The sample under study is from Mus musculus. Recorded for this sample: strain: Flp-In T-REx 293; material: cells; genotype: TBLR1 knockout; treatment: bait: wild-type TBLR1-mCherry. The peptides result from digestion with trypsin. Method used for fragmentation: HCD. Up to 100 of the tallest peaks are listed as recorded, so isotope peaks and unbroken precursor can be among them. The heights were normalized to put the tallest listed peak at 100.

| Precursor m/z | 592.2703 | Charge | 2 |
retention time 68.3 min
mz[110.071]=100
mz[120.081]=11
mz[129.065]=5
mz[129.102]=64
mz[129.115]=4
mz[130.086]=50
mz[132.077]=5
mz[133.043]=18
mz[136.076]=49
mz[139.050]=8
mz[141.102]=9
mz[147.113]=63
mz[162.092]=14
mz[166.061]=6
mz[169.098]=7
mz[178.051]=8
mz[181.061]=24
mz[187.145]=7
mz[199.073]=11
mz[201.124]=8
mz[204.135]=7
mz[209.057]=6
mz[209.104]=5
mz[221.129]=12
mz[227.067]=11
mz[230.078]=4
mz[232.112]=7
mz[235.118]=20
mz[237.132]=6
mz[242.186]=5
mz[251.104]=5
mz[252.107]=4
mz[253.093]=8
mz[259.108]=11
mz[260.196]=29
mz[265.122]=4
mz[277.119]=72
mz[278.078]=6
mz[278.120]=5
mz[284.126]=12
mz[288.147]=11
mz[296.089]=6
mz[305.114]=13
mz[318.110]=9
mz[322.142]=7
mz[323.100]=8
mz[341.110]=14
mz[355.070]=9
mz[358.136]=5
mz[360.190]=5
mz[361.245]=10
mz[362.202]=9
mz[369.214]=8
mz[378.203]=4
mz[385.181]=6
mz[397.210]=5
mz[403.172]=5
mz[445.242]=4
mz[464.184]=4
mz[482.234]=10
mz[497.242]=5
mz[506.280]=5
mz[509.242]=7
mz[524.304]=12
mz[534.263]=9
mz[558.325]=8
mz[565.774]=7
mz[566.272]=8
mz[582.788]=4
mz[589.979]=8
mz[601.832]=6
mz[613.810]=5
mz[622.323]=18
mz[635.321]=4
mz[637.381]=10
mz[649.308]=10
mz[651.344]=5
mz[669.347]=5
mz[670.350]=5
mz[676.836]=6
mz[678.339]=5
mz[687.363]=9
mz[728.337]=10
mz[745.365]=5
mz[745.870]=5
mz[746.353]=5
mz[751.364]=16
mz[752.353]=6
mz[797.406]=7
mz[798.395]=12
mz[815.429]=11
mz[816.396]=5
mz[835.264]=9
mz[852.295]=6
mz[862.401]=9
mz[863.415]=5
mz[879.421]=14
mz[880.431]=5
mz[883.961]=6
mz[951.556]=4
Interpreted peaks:
120.08  Imm-F
129.10  y1-H2O
130.09  y1-NH3
147.11  y1
277.12  a2
278.12  a2 isotope
305.11  b2
362.20  y3
445.24  y4-CH4SO
509.24  y4
558.33  y5-CH4SO
622.32  y5
687.36  y6-CH4SO
751.36  y6
815.43  y7-CH4SO
862.40  y7-NH3
879.42  y7
880.43  y7 isotope
ID: (+42.01)-DFQELM(+15.99)NTK [0.80]; else none of these [0.20]
Observed mass: 1182.526 Da